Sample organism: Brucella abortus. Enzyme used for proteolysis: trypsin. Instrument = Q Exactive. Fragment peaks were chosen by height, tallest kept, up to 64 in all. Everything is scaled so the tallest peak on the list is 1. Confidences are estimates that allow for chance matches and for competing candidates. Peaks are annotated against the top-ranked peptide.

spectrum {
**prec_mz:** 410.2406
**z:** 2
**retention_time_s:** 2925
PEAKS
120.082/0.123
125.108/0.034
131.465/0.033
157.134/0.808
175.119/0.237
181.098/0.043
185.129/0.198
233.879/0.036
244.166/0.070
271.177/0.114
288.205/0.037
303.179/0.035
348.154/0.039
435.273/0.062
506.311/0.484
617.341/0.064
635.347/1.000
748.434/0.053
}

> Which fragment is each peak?
y1 +R 175.12
y2 +L 288.21
y3 +F 435.27
y4 +A 506.31
y5 +E 635.35
y6 +L 748.43
b2 +AL 185.13
y2-NH3 271.18
y5-H2O 617.34
a2 157.13
int. EAF 348.15
F immonium 120.08

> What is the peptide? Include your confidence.
ALEAFLR
Conf.: near certain

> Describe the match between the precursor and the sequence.
The computed m/z is 410.2398; the error is therefore +2.0 ppm.